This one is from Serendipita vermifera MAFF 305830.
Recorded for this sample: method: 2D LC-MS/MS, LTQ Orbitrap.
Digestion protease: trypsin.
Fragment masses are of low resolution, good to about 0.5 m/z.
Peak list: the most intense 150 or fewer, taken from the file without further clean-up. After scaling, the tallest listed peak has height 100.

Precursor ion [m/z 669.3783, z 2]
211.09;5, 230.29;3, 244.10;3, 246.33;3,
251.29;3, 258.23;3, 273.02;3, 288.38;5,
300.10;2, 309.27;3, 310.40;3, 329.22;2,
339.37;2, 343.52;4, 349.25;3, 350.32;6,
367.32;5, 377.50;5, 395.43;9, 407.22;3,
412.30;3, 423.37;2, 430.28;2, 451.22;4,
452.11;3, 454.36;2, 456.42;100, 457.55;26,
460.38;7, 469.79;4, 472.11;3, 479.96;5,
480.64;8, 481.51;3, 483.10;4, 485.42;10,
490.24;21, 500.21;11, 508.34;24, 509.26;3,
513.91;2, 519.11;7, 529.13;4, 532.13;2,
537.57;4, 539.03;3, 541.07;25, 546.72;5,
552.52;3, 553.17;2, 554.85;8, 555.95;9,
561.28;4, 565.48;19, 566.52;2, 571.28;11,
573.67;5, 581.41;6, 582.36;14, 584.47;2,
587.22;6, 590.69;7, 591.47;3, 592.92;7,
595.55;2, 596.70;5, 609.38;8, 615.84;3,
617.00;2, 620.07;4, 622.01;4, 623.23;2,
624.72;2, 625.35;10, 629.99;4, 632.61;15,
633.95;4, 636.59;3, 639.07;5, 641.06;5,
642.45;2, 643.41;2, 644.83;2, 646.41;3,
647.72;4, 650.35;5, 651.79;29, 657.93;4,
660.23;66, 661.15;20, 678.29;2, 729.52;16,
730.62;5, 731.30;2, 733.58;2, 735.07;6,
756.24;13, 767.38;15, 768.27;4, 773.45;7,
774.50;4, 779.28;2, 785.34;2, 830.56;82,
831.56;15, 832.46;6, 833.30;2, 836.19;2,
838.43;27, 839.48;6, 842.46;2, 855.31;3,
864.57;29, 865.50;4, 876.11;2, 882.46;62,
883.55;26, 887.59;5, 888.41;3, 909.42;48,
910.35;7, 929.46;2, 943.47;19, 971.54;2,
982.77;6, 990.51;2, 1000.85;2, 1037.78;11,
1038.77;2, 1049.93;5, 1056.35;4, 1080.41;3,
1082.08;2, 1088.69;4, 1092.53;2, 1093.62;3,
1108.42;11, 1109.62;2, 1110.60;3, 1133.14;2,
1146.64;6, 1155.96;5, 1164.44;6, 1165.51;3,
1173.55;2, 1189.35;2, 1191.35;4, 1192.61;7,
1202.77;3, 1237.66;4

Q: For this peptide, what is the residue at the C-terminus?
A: Lysine, i.e. K.

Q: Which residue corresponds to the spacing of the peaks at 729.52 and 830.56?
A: Measured gap 101.04 versus residue mass 101.05: a match to threonine (T).

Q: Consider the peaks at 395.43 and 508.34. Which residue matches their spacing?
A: gap=112.91; residue=leucine or isoleucine (L/I); residue mass=113.08

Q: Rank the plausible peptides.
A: GTVHITSADPLVK
Chance of being right: 99%

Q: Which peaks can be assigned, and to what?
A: 230.29 is a3, 246.33 is y2, 258.23 is b3, 367.32 is a4, 395.43 is b4, 456.42 is y4, 457.55 is y4 13C, 490.24 is b5-H2O, 508.34 is b5, 509.26 is b5 13C, 541.07 is y10^2, 571.28 is y5, 609.38 is b6, 625.35 is y6-NH3, 642.45 is y6, 660.23 is p-H2O^2, 729.52 is y7, 730.62 is y7 13C, 767.38 is b8, 768.27 is b8 13C, 830.56 is y8, 831.56 is y8 13C, 864.57 is b9-H2O, 865.50 is b9-H2O 13C, 882.46 is b9, 883.55 is b9 13C, 943.47 is y9, 1092.53 is b11

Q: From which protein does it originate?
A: GMC oxidoreductase (M408DRAFT_18400, A0A0C3AQ23), residues 558 to 570.

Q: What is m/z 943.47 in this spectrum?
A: Peak m/z 943.47 -> y9: the last 9 residues (ITSADPLVK), charge 1+.